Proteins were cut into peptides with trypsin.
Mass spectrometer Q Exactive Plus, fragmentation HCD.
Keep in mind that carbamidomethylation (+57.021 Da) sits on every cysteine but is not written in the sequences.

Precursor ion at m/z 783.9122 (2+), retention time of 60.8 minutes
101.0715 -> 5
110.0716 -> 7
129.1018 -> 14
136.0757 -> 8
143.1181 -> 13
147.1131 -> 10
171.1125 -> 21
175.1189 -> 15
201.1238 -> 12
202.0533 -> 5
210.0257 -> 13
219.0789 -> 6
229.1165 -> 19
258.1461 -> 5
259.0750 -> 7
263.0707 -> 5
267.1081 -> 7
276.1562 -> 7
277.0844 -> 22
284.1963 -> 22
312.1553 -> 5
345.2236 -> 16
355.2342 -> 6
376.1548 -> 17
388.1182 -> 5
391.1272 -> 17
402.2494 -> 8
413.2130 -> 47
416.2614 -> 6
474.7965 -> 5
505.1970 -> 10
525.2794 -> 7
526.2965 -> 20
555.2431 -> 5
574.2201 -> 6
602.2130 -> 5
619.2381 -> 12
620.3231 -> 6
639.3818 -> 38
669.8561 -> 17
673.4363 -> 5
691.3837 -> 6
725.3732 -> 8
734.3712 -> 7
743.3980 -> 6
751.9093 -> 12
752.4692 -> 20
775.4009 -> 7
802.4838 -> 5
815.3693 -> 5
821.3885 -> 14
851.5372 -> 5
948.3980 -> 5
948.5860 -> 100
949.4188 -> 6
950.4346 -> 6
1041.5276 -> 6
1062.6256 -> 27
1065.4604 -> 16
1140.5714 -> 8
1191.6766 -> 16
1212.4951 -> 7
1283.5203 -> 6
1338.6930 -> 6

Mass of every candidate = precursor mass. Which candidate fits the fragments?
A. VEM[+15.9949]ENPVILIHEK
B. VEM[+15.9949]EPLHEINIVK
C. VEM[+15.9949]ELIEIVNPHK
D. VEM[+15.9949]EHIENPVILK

Chosen: A (VEM[+15.9949]ENPVILIHEK).

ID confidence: 0.99
Marked peaks: 948.5860 is y8; 413.2130 is y3; 639.3818 is y5; 1062.6256 is y9; 277.0844 is int. EM[+15.9949]; 752.4692 is y6; 526.2965 is y4; 229.1165 is b2; 669.8561 is y11++; 376.1548 is b3; 391.1272 is int. M[+15.9949]EN; 1191.6766 is y10; 129.1018 is y1-H2O; 751.9093 is parent-CH4SO++; 619.2381 is b5; 201.1238 is a2; 147.1131 is y1; 505.1970 is b4; 725.3732 is y12-H2O++; 734.3712 is y12++; 276.1562 is y2; 775.4009 is parent-NH3++; 259.0750 is int. EM[+15.9949]-H2O; 267.1081 is int. HE; 110.0716 is immonium H; 1338.6930 is y11; 1041.5276 is b9; 312.1553 is b3-CH4SO; 555.2431 is b5-CH4SO; 474.7965 is y8++; 851.5372 is y7; 673.4363 is int. PVILIH; 602.2130 is b5-NH3; 815.3693 is b7; 258.1461 is y2-H2O